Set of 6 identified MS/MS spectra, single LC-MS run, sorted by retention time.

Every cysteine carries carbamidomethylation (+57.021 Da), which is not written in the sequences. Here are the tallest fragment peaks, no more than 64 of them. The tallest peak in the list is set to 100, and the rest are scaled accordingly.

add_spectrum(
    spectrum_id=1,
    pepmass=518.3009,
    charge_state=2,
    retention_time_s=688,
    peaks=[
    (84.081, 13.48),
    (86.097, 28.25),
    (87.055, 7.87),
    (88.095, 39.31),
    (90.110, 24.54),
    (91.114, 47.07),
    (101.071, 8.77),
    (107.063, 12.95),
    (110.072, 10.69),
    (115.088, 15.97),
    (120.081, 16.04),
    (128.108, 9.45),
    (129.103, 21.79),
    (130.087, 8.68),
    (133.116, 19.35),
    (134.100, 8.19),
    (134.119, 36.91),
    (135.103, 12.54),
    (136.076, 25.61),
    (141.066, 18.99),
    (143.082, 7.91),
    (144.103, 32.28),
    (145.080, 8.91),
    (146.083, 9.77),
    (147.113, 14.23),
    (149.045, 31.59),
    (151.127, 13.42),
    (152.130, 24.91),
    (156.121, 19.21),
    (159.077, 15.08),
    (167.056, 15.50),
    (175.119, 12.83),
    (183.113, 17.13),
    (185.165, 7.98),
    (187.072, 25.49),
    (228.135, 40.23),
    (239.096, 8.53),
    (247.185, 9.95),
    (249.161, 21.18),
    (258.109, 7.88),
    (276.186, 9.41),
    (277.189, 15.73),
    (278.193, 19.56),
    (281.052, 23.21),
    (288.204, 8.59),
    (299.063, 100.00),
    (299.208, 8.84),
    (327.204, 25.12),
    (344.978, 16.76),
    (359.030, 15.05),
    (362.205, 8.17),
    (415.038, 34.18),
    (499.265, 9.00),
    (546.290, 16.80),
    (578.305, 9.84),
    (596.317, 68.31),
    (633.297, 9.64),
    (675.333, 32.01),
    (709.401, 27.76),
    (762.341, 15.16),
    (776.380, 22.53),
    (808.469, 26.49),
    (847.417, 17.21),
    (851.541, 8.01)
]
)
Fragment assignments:
mz,ion
147.113,y1
362.205,y4
499.265,y5
596.317,y6
709.401,y7
808.469,y8
228.135,b3
327.204,b4
129.103,y1-H2O
130.087,y1-NH3
578.305,y6-H2O
101.071,a2
299.208,a4
84.081,immonium K-NH3
86.097,immonium L/I
110.072,immonium H
Call: GAVVLPHGTGK [99%]
Explained intensity: 26%; Measured neutral mass: 1034.587 Da; Order not fixed by the main ion series: G1-V3, G8-G10

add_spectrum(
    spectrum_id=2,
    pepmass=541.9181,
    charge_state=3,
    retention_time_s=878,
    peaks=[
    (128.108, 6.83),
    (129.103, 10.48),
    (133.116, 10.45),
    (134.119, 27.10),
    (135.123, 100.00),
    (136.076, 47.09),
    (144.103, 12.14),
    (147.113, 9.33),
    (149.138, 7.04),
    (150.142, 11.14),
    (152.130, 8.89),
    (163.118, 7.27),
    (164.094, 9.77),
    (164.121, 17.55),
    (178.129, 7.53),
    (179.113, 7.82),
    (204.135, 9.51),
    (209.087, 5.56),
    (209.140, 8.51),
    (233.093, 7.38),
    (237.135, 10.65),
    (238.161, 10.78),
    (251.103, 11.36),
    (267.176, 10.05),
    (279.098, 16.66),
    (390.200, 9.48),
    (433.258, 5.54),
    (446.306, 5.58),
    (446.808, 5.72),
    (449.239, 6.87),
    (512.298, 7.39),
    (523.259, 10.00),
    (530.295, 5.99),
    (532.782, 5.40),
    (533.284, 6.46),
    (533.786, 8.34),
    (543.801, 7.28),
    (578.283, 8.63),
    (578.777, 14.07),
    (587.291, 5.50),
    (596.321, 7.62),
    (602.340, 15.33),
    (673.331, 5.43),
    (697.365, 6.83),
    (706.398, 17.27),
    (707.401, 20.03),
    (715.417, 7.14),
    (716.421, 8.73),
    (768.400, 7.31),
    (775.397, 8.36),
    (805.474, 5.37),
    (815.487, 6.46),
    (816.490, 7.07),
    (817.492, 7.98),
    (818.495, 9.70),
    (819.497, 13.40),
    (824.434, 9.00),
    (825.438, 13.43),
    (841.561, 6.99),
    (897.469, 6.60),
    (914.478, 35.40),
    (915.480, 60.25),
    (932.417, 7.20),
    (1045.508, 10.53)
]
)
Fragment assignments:
mz,ion
147.113,y1
204.135,y2
390.200,y4
697.365,y7
768.400,y8
1045.508,y11
523.259,y11++
587.291,y12++
673.331,y14++
279.098,b2
129.103,y1-H2O
578.283,y12-H2O++
578.777,y12-NH3++
251.103,a2
136.076,immonium Y
Call: YDTAQGGYAGHIGEGK [99%]
Explained intensity: 23%; Measured neutral mass: 1622.732 Da; Order not fixed by the main ion series: Y1-D2, T3-A4, G6-Y8, G10-I12, G13-E14

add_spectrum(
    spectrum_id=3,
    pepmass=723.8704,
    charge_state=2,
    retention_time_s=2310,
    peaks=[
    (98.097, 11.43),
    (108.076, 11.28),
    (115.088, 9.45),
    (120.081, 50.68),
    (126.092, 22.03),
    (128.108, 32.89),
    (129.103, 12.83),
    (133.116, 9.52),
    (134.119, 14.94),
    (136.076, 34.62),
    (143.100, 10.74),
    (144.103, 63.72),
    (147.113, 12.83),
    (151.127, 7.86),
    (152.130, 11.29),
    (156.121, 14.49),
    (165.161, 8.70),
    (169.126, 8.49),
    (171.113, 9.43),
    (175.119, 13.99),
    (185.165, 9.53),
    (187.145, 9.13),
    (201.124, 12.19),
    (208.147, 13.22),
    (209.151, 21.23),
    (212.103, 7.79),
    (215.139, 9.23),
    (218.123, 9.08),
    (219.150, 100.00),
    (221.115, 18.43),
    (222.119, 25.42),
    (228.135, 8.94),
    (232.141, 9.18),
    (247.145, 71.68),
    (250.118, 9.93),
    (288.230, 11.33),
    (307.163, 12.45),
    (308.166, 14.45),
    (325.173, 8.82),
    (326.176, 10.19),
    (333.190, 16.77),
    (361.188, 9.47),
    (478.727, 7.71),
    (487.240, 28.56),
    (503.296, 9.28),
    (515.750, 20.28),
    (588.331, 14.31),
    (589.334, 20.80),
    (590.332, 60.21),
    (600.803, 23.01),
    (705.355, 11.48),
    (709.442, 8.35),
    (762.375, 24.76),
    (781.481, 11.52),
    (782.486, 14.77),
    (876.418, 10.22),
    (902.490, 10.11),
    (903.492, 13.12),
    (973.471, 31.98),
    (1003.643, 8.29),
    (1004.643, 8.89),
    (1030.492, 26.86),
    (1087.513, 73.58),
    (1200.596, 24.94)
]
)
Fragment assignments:
mz,ion
175.119,y1
232.141,y2
333.190,y3
503.296,y5
590.332,y6
705.355,y7
762.375,y8
876.418,y9
973.471,y10
487.240,y10++
1030.492,y11
515.750,y11++
1087.513,y12
1200.596,y13
600.803,y13++
247.145,b2
478.727,y10-NH3++
219.150,a2
171.113,int. IG
187.145,int. LT-CO
212.103,int. PN
215.139,int. LT
228.135,int. IGG
120.081,immonium F
Call: FVIGGPNGDSGLTGR [99%]
Explained intensity: 53%; Measured neutral mass: 1445.726 Da; Order not fixed by the main ion series: F1-V2, G11-L12

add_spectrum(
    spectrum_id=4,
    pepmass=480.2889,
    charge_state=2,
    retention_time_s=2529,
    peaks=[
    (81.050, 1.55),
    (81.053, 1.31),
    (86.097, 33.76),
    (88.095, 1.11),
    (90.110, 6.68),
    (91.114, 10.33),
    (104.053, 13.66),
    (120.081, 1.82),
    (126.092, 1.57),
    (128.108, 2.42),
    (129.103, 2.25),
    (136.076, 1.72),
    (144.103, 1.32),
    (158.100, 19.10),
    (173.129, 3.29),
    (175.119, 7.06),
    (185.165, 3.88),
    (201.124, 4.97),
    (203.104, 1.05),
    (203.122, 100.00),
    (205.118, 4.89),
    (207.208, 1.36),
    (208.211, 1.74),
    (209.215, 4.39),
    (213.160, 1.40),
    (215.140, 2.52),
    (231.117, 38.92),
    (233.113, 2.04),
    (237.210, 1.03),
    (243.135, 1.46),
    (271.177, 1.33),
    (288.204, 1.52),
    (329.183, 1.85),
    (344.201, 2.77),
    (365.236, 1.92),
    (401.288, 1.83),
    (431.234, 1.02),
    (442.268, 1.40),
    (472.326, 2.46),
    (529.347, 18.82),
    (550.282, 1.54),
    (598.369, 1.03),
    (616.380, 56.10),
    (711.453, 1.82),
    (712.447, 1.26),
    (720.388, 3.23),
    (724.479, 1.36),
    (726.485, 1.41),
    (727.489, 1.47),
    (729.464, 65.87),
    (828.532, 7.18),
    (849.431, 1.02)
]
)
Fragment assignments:
mz,ion
175.119,y1
288.204,y2
401.288,y3
472.326,y4
529.347,y5
616.380,y6
729.464,y7
365.236,y7++
828.532,y8
231.117,b2
344.201,b3
431.234,b4
271.177,y2-NH3
598.369,y6-H2O
711.453,y7-H2O
203.122,a2
173.129,int. IS-CO
185.165,int. VI-CO
201.124,int. IS
213.160,int. VI
329.183,int. ISGA
86.097,immonium L/I
104.053,immonium M
Call: MVISGALLR [99%]
Explained intensity: 82%; Measured neutral mass: 958.563 Da; Order not fixed by the main ion series: none

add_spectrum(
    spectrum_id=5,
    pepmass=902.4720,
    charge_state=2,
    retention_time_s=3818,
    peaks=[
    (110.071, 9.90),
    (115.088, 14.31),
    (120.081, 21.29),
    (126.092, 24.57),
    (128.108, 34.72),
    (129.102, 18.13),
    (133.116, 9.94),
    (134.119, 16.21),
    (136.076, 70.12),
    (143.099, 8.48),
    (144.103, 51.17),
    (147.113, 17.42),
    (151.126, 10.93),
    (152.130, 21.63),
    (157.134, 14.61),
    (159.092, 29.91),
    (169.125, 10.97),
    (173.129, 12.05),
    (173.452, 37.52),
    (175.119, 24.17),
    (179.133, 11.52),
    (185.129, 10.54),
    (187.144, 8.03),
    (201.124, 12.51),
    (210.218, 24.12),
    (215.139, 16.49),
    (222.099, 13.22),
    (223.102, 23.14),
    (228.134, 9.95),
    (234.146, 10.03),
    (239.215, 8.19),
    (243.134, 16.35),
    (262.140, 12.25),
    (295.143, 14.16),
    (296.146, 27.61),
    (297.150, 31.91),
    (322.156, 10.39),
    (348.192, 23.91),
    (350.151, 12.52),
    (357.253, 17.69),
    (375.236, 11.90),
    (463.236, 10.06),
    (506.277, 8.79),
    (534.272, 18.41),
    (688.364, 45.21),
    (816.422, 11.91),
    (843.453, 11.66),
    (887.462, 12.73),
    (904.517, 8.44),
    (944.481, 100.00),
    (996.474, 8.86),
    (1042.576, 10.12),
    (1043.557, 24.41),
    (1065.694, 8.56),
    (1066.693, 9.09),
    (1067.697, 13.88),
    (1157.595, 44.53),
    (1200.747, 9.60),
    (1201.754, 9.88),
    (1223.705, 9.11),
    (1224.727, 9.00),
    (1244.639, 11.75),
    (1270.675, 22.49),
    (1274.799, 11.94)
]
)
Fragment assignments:
mz,ion
175.119,y1
375.236,y3
688.364,y6
816.422,y7
887.462,y8
944.481,y9
1043.557,y10
1157.595,y11
1270.675,y12
185.129,b2
348.192,b3
534.272,b4
157.134,a2
506.277,a4
228.134,int. VGA
463.236,int. LYW
136.076,immonium Y
159.092,immonium W
Call: ALYWLNVGAQPTDTVR [99%]
Explained intensity: 41%; Measured neutral mass: 1802.929 Da; Order not fixed by the main ion series: A1-L2, P11-D13, T14-V15

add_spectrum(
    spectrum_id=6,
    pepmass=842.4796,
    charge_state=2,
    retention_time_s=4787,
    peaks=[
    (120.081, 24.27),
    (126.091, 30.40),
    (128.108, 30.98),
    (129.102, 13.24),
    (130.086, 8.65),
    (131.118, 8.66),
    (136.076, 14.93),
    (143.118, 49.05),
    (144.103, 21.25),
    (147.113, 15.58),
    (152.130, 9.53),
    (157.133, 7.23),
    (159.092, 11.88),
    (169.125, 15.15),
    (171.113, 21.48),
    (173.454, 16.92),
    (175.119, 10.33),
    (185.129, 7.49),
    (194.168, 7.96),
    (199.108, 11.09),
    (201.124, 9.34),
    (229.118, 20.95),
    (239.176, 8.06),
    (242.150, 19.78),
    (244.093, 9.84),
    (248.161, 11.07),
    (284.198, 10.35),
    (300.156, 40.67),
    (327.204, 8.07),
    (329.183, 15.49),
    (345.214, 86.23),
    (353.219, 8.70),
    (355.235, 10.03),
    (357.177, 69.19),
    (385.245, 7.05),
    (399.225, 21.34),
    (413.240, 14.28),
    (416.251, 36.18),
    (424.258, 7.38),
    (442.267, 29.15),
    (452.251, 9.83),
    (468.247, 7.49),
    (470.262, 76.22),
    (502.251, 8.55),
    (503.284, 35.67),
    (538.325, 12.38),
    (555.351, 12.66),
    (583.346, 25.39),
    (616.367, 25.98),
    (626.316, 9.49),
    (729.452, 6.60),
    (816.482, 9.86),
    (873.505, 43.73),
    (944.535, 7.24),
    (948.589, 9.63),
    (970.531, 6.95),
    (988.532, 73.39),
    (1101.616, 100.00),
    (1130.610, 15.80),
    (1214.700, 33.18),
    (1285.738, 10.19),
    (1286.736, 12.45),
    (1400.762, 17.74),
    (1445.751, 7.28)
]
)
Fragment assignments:
mz,ion
147.113,y1
248.161,y2
345.214,y3
416.251,y4
503.284,y5
616.367,y6
729.452,y7
816.482,y8
873.505,y9
988.532,y10
1101.616,y11
1214.700,y12
1285.738,y13
1400.762,y14
171.113,b2
284.198,b3
399.225,b4
470.262,b5
583.346,b6
129.102,y1-H2O
130.086,y1-NH3
327.204,y3-H2O
970.531,y10-H2O
452.251,b5-H2O
143.118,a2
442.267,a5
555.351,a6
157.133,int. AI-CO
185.129,int. AI
199.108,int. PT
201.124,int. SI
229.118,int. ID
300.156,int. IDA
357.177,int. SAPT
385.245,int. ILSA
413.240,int. IIDA
1286.736,y13 isotope
Call: GIIDAILDGSILSAPTK [99%]
Explained intensity: 74%; Measured neutral mass: 1682.945 Da; Order not fixed by the main ion series: G1-I2

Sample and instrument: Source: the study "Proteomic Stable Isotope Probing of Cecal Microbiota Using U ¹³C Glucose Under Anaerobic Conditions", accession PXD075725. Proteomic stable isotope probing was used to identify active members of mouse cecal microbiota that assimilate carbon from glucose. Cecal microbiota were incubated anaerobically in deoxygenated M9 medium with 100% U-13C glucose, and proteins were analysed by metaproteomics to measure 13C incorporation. Proteins extracted from anaerobic cultures, FASP trypsin digestion (30 kDa filters), desalted; 1 µg peptides on XSelect CSH C18 nanoLC, 90 min gradient, Orbitrap Fusion DDA, HCD MS2 at 30,000 resolution, 5 m/z isolation window. Conditions of this sample: organism: mouse cecal microbiota; treatment: 100% U-13C glucose labelling; medium: deoxygenated M9 medium with 0.3 g/L sodium thioglycolate; setting: anaerobic incubation. The peptides come from proteins digested with trypsin. Data were collected with HCD fragmentation on Orbitrap Fusion Lumos.